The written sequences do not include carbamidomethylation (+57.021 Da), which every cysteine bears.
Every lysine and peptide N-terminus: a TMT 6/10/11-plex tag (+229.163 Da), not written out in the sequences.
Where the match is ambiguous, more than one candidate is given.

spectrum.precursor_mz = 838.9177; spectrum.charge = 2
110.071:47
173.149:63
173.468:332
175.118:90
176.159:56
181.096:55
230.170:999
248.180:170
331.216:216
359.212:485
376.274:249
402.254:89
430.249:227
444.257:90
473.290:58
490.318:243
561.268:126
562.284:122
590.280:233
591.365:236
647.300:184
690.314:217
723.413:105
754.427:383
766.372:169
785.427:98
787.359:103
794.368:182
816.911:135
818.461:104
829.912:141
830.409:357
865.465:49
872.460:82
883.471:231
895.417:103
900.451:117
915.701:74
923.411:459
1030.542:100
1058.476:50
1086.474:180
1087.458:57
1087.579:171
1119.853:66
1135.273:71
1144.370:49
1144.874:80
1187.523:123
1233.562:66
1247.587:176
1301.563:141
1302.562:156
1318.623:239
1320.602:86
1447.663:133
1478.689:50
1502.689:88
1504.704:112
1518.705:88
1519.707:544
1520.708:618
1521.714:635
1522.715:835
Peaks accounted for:
  376.274 y(1) +K
  490.318 y(2) +N
  591.365 y(3) +T
  754.427 y(4) +Y
  883.471 y(5) +E
  1030.542 y(6) +F
  1247.587 y(8) +CG
  1318.623 y(9) +A
  359.212 b(1) +E
  430.249 b(2) +A
  590.280 b(3) +C
  647.300 b(4) +G
  794.368 b(5) +F
  923.411 b(6) +E
  1086.474 b(7) +Y
  1187.523 b(8) +T
  1301.563 b(9) +N
  473.290 y(2)-NH3
  865.465 y(5)-H2O
  331.216 a(1)
  402.254 a(2)
  562.284 a(3)
  766.372 a(5)
  895.417 a(6)
  1058.476 a(7)
  829.912 precursor-H2O++
  830.409 precursor-NH3++
  230.170 cleaved tag
  1302.562 b(9) iso1
Top candidate: EACGFEYTNK
Match probability: 99%
Molecular formula: C68[13C]8H115N15[15N]2O23S
Monoisotopic mass: 1675.8282 Da
Mass error: -4.4 ppm
Protein: Cullin-1 (CTHT_0039150, G0S3W8)
Protein's organism: Chaetomium thermophilum
Neutral mass: 1675.821 Da
Order not fixed by the main ion series: none

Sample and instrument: Source organism: Thermochaetoides thermophila. Digestion: trypsin. Acquisition: HCD on Q Exactive Plus.